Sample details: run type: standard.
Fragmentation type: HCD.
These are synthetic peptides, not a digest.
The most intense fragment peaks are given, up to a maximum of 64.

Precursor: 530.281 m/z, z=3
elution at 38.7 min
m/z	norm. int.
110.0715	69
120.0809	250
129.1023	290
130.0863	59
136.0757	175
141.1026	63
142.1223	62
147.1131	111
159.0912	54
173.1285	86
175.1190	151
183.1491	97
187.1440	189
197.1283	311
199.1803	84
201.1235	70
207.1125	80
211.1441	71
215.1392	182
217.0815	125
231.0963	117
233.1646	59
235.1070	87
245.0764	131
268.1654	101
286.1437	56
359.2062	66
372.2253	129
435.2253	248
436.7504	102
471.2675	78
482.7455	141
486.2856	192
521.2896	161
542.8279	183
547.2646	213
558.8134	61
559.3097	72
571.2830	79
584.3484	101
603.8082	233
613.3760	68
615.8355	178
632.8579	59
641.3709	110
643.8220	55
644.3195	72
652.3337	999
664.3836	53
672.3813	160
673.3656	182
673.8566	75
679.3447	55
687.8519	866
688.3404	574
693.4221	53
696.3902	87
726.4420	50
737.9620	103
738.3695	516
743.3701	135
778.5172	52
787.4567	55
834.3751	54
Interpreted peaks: 175.1190 y1, 482.7455 y8^2+, 547.2646 y9^2+, 603.8082 y10^2+, 652.3337 y11^2+, 435.2253 y11^3+, 687.8519 y12^2+, 738.3695 y13^2+, 215.1392 b2, 834.3751 y7-NH3, 643.8220 y11-NH3^2+, 679.3447 y12-NH3^2+, 197.1283 b2-H2O, 268.1654 b3-H2O, 187.1440 a2, 183.1491 PL-CO internal, 211.1441 PL internal, 644.3195 y11-NH3^2+ 13C
Interpretation: LTAPLEIGMRMNSR
Posterior probability: 0.99
Theoretical neutral mass: 1587.8225 Da
Observed mass: 1587.821 Da
Order not fixed by the main ion series: I7-S13